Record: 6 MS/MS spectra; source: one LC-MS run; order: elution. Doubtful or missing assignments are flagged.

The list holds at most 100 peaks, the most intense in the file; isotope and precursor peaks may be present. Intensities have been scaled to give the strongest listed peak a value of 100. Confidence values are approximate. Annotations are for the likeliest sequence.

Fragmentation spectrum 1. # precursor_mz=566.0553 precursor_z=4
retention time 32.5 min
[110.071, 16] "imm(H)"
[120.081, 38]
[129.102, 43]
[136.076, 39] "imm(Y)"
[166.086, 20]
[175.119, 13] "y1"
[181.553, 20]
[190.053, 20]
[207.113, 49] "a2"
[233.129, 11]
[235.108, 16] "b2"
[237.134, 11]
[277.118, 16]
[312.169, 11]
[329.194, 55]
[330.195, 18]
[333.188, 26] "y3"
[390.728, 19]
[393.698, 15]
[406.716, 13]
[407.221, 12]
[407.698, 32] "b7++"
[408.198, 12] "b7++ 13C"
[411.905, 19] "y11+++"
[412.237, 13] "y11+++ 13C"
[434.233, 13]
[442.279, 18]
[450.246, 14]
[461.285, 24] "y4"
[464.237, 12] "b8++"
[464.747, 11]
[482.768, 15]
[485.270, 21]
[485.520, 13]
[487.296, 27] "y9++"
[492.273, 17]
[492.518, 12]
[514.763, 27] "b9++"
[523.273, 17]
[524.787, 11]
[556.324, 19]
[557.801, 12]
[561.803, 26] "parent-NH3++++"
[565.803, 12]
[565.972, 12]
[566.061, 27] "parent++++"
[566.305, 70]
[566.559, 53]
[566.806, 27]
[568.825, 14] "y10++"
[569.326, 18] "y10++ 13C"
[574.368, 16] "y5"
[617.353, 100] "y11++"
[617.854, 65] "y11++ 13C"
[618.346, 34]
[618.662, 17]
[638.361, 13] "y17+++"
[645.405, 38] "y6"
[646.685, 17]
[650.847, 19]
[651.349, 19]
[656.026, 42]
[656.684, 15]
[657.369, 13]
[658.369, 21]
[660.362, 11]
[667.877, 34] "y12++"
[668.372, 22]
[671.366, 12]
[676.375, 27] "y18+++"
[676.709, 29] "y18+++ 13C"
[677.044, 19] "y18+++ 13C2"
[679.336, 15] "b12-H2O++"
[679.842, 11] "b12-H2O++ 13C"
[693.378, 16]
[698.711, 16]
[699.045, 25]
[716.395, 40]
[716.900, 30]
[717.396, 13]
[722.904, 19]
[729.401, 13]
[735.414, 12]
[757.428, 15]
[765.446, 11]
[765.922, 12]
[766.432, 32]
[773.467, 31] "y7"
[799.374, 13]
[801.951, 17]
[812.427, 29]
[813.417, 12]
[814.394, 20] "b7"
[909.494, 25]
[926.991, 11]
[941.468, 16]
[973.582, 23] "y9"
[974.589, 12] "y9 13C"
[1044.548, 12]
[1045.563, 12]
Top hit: AYNKEAHLTPYSLQAIKASR (confident)
Calculated mass: 2260.1964 Da
Protein: Replication factor C subunit 1 (RFC1, P35251)
Residues: 1065-1084
Precursor neutral mass: 2260.192 Da

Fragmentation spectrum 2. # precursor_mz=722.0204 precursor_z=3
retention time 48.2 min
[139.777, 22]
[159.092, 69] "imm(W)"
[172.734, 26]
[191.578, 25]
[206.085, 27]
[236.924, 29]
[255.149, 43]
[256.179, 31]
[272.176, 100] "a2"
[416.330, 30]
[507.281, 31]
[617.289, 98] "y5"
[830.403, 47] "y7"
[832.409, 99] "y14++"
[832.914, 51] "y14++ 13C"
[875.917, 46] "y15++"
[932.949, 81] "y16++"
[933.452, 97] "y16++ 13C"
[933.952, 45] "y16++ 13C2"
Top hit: WLNSPNTYMKVNVPEESR (probable)
Calculated mass: 2163.0419 Da
Protein: Gamma-adducin (ADD3, Q9UEY8)
Residues: 439-456
Precursor neutral mass: 2163.039 Da

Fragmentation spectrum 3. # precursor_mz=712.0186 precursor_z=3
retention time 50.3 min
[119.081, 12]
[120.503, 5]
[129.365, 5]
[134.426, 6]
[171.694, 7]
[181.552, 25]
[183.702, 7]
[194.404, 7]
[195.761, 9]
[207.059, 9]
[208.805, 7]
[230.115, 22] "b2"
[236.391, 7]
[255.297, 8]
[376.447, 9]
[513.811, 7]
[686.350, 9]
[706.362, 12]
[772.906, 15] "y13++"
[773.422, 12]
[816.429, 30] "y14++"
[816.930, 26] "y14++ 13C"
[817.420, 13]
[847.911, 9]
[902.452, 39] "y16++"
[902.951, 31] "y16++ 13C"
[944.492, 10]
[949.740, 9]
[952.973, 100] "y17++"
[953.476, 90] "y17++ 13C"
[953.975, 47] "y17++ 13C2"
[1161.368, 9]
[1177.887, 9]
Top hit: TQTGDSSSISSFSYREILR (possible)
Precursor neutral mass: 2133.034 Da

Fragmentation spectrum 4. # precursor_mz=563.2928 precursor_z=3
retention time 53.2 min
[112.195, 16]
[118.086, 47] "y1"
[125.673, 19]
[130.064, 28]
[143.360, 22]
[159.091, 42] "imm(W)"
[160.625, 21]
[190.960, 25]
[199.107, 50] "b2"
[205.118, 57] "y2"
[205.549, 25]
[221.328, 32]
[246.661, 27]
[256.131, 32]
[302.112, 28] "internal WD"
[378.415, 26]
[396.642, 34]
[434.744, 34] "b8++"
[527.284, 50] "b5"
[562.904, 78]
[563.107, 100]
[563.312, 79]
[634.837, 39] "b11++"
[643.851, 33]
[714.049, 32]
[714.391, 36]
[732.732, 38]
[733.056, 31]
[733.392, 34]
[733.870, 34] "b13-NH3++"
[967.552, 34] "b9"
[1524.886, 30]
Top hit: TPLSQVNKVWDQSSV (confident)
Calculated mass: 1686.8577 Da
Protein: Citron Rho-interacting kinase (CIT, O14578)
Residues: 2013-2027
Precursor neutral mass: 1686.857 Da

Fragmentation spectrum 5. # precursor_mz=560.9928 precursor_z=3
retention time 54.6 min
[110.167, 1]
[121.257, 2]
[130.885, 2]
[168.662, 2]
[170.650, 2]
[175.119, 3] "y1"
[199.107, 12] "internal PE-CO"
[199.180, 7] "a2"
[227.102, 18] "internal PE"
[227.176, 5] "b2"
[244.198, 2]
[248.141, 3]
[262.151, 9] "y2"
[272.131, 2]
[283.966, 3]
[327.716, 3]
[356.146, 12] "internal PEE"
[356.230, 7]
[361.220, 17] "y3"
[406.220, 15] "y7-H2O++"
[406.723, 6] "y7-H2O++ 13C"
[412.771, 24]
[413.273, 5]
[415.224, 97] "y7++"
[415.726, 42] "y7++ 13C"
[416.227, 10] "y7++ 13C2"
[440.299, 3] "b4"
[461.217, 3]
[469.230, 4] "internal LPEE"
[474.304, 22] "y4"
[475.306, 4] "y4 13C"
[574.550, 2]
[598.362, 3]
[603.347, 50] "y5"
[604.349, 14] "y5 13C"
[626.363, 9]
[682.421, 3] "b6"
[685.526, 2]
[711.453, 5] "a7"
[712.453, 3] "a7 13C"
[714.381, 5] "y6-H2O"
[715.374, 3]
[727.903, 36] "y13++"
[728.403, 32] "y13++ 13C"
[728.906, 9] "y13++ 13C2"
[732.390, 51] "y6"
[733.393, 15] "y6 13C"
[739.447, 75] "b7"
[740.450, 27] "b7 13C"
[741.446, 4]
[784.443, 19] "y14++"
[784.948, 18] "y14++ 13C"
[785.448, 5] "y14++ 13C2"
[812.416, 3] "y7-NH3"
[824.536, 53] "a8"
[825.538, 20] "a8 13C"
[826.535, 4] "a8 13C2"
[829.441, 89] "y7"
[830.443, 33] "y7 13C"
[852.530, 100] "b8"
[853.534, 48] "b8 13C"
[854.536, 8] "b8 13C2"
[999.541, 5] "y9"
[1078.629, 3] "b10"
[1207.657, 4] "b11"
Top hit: ILGRELGLPEELVSR (confident)
Calculated mass: 1679.9570 Da
Protein: GMP synthase [glutamine-hydrolyzing] (GMPS, P49915)
Residues: 421-435
Precursor neutral mass: 1679.957 Da

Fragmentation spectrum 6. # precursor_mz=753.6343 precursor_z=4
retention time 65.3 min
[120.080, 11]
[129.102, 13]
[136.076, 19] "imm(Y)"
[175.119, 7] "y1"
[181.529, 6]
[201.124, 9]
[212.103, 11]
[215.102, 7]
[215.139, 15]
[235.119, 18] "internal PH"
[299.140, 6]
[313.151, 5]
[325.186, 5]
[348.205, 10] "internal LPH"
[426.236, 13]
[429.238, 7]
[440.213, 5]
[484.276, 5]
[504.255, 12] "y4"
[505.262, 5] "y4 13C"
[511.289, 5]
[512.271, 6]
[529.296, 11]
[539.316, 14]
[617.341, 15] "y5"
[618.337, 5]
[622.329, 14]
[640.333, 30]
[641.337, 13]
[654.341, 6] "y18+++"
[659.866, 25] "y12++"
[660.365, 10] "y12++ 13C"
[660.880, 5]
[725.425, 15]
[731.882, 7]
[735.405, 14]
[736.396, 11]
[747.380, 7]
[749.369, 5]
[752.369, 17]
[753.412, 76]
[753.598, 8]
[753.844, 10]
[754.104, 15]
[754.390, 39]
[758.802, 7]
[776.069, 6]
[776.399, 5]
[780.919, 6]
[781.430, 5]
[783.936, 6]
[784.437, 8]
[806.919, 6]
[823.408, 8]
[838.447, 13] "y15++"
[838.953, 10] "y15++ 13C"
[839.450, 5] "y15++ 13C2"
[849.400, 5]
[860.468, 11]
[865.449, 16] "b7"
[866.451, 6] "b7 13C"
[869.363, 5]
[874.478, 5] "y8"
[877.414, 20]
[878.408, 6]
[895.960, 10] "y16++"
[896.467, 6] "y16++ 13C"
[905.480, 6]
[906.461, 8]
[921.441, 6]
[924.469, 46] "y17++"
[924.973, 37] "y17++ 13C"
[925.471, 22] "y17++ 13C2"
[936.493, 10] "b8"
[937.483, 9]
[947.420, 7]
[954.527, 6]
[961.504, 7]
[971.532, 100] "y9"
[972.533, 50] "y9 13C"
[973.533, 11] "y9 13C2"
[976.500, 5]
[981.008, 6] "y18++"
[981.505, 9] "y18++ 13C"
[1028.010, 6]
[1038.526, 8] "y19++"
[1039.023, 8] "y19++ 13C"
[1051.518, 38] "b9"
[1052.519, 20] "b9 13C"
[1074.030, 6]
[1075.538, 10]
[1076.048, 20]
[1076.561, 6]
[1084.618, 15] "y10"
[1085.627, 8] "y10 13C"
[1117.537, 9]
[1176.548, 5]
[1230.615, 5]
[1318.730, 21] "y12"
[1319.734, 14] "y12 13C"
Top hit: TKLYDMIADLGDDELPHIPSGIINQSR (confident)
Calculated mass: 3010.5070 Da
Protein: Striatin-3 (STRN3, Q13033)
Residues: 371-397
Precursor neutral mass: 3010.508 Da

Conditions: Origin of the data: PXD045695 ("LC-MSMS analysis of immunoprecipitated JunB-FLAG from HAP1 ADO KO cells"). The biological source of the sample is Homo sapiens. The study asks whether N-terminal cysteine proteins are acetylated by NatA or oxidised by the oxygen-sensing enzyme ADO. Here, FLAG-tagged JunB was immunoprecipitated from ADO knockout HAP1 cells treated with control siRNA or siRNA against NAA10 or NAA20, with two biological replicates each. The JunB N-terminal acetylation status was then determined by LC-MS/MS. Sample conditions: strain: HAP1; material: cells; genotype: ADO knockout, transfected with JUNB-FLAG plasmid; health: chronic myelogenous leukemia derived cell line; treatment: non-targeting control siRNA; dose: 25 nM siRNA; medium: IMDM; extract: JUNB-FLAG immunoprecipitation (Flag-Trap), Arg-C digest. Spectra from Orbitrap Eclipse, fragmentation method HCD.